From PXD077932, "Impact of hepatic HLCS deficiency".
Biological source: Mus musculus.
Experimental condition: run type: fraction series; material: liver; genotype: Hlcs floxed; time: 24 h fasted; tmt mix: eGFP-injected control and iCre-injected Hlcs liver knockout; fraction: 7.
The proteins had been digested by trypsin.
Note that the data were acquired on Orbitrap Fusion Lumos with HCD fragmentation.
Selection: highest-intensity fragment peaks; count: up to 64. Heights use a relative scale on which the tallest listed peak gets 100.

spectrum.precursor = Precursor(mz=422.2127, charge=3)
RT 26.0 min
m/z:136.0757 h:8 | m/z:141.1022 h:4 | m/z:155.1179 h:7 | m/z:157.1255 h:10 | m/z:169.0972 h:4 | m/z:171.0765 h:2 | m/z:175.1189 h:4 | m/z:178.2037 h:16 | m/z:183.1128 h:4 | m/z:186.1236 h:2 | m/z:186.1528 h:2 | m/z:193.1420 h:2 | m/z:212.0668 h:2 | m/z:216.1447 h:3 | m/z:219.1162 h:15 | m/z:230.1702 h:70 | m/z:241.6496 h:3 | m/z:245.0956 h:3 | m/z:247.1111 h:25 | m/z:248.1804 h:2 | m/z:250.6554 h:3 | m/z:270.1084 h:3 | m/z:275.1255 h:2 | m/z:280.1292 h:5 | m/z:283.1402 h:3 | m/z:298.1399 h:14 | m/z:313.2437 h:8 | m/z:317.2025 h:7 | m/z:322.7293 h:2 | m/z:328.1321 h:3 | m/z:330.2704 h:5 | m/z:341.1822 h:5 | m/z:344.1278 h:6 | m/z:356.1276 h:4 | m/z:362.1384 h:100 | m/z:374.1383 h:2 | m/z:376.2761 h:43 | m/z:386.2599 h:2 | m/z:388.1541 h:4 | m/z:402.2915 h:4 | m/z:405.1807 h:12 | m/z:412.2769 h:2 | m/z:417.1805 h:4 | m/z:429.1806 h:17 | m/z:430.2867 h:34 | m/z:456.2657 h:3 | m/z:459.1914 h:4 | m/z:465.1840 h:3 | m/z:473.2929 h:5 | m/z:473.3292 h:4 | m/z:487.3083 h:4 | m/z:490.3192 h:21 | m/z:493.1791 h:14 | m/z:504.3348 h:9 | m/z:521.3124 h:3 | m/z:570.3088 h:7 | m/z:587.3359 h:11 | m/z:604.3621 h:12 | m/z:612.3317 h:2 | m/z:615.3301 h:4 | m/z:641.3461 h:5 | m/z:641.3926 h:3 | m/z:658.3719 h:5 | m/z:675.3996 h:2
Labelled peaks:
376.2761  y1
490.3192  y2
604.3621  y3
675.3996  y4
247.1111  b2
362.1384  b3
493.1791  b4
473.2929  y2-NH3
587.3359  y3-NH3
658.3719  y4-NH3
183.1128  b2-CH4SO
298.1399  b3-CH4SO
344.1278  b3-H2O
429.1806  b4-CH4SO
219.1162  a2
465.1840  a4
141.1022  internal PA-CO
169.0972  internal PA
283.1402  internal PAN
230.1702  intact tag
Call: M[+15.9949]VDMPANNK[+229.1629]
Estimated probability: 99%
Modifications: oxidation on M1 and a TMT 6/10/11-plex tag on K9 | Precursor error: +0.7 ppm | Intensity explained: 63% | Backbone bonds with an ion: 7 of 8 | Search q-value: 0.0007 | Protein match: Methyltransferase-like 26 (Mettl26, Q9DCS2) | Location: 189-197 | Species: Mus musculus | Observed mass: 1263.616 Da | Order not shown by the fragments: M1-V2